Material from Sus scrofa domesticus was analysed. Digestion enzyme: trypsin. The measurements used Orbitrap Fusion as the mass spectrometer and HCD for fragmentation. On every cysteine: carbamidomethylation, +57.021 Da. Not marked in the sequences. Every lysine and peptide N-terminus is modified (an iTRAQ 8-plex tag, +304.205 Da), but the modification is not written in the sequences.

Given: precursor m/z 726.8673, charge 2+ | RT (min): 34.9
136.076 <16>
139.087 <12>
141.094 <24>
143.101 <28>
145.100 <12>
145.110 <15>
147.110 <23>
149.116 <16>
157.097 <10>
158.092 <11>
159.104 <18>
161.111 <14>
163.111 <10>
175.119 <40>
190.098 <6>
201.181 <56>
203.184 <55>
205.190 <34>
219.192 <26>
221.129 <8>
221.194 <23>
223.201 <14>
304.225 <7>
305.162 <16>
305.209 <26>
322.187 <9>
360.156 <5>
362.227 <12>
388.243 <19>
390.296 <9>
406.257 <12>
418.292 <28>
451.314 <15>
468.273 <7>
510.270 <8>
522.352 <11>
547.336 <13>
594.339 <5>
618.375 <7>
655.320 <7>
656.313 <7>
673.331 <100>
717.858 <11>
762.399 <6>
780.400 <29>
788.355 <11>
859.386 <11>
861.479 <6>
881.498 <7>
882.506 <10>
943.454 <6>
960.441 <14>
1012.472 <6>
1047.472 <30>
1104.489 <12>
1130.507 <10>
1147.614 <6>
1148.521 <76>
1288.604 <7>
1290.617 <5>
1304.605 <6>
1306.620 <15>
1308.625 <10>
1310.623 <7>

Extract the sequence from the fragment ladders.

The precursor has m/z 726.8673 and charge 2+, which gives a neutral mass of 1451.720 Da.

Here is the y series, read from the C-terminus and starting from water plus a proton (19.018):
y1 175.119: +156.101 = R
y2 322.187: +147.068 = F
y4 510.270: +188.083 = a gap (could be S + T, in either order)
y5 673.331: +163.061 = Y
y6 788.355: +115.024 = D
y7 859.386: +71.031 = A
y8 960.441: +101.055 = T
y9 1047.472: +87.031 = S
Last y ion to whole peptide (MH+): 405.26 = T with the terminal +304.21

b ladder, starting at 1.007 for a proton, read from the N-terminus:
b1 406.257: +405.250 = T with the terminal +304.21
b3 594.339: +188.082 = a gap (could be S + T, in either order)
b(n) 780.400: +186.061 = a gap (could be W, or A + D, or E + G, in either order)
b(n) 943.454: +163.054 = Y

Putting the steps together: TSTADY{188.083}FR. This is not a full sequence.

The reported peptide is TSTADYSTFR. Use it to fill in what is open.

188.083: ST, 188.080 by calculation
Peptide mass: 1451.720 Da (calculated).

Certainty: 99%
Assignments: imm(Y) (136.076); y1-NH3+ (158.092); y1+ (175.119); y2-NH3+ (305.162); y2+ (322.187); b1+ (406.257); y4+ (510.270); b3+ (594.339); y5-H2O+ (655.320); y5-NH3+ (656.313); y5+ (673.331); precursor-H2O++ (717.858); b5-H2O+ (762.399); b5+ (780.400); y6+ (788.355); y7+ (859.386); b6+ (943.454); y8+ (960.441); b7-H2O+ (1012.472); y9+ (1047.472)